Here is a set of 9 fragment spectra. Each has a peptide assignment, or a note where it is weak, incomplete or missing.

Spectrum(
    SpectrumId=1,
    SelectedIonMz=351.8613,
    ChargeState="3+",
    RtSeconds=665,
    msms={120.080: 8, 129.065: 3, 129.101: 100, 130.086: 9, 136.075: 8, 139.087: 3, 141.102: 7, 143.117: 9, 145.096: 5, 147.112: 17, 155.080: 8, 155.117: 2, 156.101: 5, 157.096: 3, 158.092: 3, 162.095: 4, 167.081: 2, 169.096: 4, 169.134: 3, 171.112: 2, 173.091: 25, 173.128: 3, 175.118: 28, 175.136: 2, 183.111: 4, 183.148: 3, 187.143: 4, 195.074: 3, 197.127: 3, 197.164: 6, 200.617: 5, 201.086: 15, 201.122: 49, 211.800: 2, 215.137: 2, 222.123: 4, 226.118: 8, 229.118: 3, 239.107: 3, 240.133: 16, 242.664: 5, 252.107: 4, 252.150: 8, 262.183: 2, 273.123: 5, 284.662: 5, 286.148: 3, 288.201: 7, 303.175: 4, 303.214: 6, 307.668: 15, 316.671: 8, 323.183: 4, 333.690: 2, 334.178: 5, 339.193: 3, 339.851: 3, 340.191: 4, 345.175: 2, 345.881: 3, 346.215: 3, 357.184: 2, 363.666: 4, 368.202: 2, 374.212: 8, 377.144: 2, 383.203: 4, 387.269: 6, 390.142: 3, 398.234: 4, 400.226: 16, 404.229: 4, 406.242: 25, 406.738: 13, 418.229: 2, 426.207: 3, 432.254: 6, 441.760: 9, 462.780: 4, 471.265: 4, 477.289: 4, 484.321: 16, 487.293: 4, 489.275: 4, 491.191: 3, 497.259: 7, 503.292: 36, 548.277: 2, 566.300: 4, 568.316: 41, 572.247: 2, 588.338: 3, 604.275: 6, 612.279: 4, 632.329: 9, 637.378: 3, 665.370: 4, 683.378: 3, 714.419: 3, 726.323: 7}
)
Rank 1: DIEKPAPQR (prob. 0.85)
Error: +0.6 ppm; Taxon: Caenorhabditis elegans; Stretches of unproven order: D1-I2, E3-K4
Fragment assignments:
- 158.092: y1-NH3
- 175.118: y1
- 200.617: y3(2+)
- 201.122: a2
- 229.118: b2
- 284.662: y5(2+)
- 286.148: y2-NH3
- 303.175: y2
- 340.191: y6-NH3(2+)
- 383.203: y3-NH3
- 400.226: y3
- 404.229: y7-H2O(2+)
- 471.265: y4
- 568.316: y5

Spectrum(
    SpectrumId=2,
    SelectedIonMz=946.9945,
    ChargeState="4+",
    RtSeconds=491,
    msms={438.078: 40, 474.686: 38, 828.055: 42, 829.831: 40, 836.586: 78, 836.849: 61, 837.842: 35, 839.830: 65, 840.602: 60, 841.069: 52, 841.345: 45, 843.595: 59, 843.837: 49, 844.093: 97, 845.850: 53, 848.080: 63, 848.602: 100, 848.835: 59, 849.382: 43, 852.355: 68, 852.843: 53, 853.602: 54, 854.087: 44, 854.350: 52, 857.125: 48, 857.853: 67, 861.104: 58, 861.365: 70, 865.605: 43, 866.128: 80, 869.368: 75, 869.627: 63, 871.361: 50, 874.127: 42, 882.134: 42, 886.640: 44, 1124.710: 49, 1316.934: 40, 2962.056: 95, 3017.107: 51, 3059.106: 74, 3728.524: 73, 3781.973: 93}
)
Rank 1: no reliable match

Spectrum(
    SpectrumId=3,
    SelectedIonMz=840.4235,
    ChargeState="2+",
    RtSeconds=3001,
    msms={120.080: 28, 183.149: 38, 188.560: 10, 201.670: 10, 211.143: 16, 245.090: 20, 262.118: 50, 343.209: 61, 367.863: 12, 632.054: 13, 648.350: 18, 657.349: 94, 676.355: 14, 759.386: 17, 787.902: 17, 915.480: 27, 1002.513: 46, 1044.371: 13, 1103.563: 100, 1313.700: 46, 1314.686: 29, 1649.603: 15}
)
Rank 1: no confident match

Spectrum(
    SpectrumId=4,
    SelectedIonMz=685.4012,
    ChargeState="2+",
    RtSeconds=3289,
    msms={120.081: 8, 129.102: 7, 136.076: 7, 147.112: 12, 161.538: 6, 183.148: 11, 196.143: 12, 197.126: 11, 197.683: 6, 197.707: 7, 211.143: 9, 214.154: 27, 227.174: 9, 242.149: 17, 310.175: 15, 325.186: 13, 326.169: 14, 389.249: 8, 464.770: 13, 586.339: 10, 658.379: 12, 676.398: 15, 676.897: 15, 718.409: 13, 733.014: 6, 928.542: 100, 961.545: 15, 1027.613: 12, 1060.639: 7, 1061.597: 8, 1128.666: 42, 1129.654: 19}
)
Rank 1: QITVPLTLDLTR (prob. 0.75)
Fragment assignments:
- 183.148: int(PL-CO)
- 197.126: int(VP)
- 211.143: int(PL)
- 214.154: a2
- 242.149: b2
- 325.186: b3-H2O
- 326.169: b3-NH3
- 389.249: y3
- 464.770: y8(2+)
- 676.398: parent-H2O(2+)
- 676.897: parent-NH3(2+)
- 718.409: y6
- 928.542: y8
- 1027.613: y9
- 1128.666: y10

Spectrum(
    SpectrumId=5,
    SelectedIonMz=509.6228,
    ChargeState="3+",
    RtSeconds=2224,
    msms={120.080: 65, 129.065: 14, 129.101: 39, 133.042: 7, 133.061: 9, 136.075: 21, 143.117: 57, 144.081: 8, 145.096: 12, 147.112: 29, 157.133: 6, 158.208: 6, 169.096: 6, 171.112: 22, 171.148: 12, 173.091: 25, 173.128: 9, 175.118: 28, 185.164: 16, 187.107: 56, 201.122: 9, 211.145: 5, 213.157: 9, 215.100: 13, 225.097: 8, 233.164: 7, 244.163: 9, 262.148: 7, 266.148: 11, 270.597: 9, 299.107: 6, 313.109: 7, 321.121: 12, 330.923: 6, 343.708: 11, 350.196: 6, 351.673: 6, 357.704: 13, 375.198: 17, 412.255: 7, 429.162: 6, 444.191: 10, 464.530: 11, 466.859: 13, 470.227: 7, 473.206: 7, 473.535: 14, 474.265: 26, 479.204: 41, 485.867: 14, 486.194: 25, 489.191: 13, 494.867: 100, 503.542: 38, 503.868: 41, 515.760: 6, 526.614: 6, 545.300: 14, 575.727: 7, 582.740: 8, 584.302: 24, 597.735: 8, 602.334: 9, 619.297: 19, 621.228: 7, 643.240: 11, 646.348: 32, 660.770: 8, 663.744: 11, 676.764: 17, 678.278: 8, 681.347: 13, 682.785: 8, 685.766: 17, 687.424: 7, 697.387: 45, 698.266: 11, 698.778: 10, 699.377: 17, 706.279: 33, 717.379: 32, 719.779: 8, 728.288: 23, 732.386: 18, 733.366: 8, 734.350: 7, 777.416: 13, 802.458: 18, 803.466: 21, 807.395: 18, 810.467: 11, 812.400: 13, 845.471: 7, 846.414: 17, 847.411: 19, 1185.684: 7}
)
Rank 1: unknown

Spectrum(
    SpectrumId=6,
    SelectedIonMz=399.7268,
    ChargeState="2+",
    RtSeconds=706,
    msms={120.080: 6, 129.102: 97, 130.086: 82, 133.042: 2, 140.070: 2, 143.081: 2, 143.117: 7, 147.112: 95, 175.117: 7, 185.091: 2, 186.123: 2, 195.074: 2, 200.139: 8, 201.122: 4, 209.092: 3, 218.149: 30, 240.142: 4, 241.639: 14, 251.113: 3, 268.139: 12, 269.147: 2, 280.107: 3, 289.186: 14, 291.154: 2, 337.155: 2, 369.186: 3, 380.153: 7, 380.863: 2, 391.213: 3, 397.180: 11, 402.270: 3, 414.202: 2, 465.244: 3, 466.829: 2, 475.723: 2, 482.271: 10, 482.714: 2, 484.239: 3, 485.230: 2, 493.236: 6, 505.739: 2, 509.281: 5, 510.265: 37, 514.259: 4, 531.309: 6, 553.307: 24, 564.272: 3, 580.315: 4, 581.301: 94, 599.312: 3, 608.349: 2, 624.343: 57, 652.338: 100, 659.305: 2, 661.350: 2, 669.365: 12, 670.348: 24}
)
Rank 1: none found

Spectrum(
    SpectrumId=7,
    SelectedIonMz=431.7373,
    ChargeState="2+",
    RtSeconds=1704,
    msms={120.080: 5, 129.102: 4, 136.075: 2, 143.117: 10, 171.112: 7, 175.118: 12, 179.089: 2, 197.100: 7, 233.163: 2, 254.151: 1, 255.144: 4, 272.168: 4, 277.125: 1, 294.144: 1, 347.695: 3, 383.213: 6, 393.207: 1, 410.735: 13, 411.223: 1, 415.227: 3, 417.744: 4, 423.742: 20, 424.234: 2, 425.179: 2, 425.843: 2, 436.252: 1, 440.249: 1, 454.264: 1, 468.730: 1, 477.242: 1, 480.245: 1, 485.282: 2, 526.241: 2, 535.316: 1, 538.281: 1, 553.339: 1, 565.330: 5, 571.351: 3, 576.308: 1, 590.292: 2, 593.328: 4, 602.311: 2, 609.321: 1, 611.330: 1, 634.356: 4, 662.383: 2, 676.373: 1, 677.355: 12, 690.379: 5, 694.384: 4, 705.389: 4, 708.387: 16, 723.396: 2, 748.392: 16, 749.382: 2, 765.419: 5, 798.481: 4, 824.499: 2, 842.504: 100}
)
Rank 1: none found

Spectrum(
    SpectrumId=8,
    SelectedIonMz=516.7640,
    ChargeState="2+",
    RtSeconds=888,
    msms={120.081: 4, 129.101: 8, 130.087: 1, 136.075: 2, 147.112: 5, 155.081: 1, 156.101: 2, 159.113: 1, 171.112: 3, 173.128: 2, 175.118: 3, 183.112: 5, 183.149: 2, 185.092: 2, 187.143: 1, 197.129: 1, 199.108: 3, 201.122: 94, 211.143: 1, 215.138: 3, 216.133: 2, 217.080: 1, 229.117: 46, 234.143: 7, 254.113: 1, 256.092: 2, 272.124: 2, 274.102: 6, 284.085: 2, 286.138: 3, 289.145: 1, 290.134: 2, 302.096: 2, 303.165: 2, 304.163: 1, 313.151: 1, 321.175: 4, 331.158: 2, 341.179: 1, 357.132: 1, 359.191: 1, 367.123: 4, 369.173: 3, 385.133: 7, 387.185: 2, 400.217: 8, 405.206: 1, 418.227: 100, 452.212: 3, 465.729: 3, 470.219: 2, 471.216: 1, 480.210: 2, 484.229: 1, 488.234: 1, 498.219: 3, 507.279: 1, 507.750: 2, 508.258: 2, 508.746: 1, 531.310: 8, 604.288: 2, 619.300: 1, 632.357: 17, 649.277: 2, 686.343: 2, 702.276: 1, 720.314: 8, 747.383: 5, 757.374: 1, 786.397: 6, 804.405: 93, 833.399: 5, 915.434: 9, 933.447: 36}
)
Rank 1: unknown

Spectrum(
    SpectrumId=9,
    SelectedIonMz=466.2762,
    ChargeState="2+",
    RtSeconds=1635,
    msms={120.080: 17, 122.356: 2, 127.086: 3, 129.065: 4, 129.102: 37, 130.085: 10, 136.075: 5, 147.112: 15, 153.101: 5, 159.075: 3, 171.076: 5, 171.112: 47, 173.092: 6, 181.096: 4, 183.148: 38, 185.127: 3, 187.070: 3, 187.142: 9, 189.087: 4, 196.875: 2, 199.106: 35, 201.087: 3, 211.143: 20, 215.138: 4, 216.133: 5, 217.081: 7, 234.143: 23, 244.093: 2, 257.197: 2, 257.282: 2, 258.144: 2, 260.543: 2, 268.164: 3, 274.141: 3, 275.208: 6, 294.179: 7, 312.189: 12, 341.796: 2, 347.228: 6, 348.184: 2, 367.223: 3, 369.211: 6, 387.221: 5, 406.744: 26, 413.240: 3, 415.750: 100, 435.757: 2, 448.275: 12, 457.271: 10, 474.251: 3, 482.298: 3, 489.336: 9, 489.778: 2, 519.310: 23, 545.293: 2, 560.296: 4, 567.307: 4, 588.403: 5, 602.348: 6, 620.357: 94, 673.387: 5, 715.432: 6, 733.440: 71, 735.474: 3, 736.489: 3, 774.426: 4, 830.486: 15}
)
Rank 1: unidentified

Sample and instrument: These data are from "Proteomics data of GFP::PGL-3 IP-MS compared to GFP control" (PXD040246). Sample source (organism): Caenorhabditis elegans. Embryo extracts incubated with GFP-Trap beads, washed, boiled in SDS buffer, SDS-PAGE and in-gel digestion; nanoLC (C18, 73-min gradient) on Orbitrap Exploris 480 with FAIMS Pro (CV -45/-65), DDA, label-free quantification. Sample details: material: embryos; treatment: heat stress (26 °C); extract: GFP-Trap immunoprecipitation. Proteins were proteolysed with trypsin. Acquired on Orbitrap Exploris 480 with HCD.